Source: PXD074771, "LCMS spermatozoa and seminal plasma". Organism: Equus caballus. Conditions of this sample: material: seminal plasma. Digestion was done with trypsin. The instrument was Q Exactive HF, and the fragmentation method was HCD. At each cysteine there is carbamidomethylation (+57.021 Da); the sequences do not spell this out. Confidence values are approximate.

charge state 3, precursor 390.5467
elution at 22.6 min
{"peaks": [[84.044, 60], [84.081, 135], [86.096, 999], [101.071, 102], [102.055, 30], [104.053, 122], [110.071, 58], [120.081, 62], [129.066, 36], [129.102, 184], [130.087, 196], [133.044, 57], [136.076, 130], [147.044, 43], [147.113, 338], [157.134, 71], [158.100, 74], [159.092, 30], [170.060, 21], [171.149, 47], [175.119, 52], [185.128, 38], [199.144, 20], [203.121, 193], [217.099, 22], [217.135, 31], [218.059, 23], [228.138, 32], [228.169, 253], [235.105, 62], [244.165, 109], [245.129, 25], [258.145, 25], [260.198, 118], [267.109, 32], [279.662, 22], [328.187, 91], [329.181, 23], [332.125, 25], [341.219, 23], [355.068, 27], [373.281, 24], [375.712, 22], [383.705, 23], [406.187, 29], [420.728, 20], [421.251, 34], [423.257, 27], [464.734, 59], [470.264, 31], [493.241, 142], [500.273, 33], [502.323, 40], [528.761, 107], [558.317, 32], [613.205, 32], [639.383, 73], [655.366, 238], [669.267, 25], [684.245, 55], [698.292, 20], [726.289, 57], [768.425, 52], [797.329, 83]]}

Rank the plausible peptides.
MVVGQPHFVR (confidence 99%)

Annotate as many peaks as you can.
y1 = 175.119, y3 = 421.251, y4 = 558.317, y4^2 = 279.662, y5 = 655.366, y5^2 = 328.187, y7^2 = 420.728, y8^2 = 470.264, y6-17^2 = 383.705, a2 = 203.121, Imm-Q-17 = 84.044, Imm-Q = 101.071, Imm-M = 104.053, Imm-H = 110.071, Imm-F = 120.081
Another precursor seems to contribute: IAGCEHELLK, 3+, precursor 390.54. Ions: y1 = 147.113, b2 = 185.128, y2 = 260.198, y3 = 373.281, y4 = 502.323, y5 = 639.383, y6 = 768.425, b7 = 797.329